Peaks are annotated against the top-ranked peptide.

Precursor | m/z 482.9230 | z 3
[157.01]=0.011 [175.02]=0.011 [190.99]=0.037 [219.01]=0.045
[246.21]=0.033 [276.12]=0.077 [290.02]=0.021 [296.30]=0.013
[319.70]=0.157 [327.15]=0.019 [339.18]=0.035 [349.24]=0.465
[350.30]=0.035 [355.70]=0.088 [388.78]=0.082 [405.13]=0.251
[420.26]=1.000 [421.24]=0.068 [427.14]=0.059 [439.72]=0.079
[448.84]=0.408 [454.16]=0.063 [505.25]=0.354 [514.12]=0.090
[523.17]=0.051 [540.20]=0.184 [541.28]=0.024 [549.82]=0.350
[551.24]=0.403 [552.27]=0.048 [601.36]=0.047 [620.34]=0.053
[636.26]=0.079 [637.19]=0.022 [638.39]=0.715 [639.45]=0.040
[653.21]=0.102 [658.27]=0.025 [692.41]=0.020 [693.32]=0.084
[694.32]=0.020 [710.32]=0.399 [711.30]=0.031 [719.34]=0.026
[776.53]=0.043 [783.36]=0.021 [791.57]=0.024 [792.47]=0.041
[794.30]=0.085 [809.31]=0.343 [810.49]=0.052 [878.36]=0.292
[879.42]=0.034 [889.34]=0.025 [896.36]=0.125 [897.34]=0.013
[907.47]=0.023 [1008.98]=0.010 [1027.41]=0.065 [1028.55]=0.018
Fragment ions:
y_2 +AR: 246.21
y_3 +C: 349.24
y_4 +A: 420.26
y_5 +M: 551.24
y_5^2: 276.12
y_6 +S: 638.39
y_6^2: 319.70
y_8 +GV: 794.30
y_9 +L: 907.47
y_9^2: 454.16
b_5: 427.14
b_6 +I: 540.20
b_7 +L: 653.21
b_8 +G: 710.32
b_8^2: 355.70
b_9 +V: 809.31
b_9^2: 405.13
b_10 +S: 896.36
b_10^2: 448.84
b_11 +M: 1027.41
b_11^2: 514.12
b_12^2 +A: 549.82
b_13^2 +C: 601.36
y_8-H2O^2: 388.78
y_9-H2O: 889.34
b_6-NH3: 523.17
b_8-NH3: 693.32
b_10-H2O: 878.36
b_10-H2O^2: 439.72
b_11-H2O^2: 505.25
y_3 isotope: 350.30
y_4 isotope: 421.24
b_6 isotope: 541.28
y_5 isotope: 552.27
y_6 isotope: 639.45
b_8-NH3 isotope: 694.32
b_8 isotope: 711.30
b_9 isotope: 810.49
b_10 isotope: 897.34
b_11 isotope: 1028.55
Candidate: LGANAILGVSMACAR (very high)
Modifications: none
Elemental formula: C60H107N19O18S2
Share of listed intensity explained: 92%
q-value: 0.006
Source protein: Enolase (eno, P37869)
Location: 106-120
Order not fixed by the main ion series: L1-A5, A14-R15

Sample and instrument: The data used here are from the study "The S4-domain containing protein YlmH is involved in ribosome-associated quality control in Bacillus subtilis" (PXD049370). The sample originates from Bacillus subtilis subsp. subtilis str. 168. Sample conditions: strain: 168; material: cells; medium: LB; extract: anti-FLAG affinity pull-down, in-gel tryptic digest. The digest was prepared with trypsin. Acquisition instrument: Q Exactive Plus. Low-resolution MS/MS; allow 0.5 m/z on fragment masses.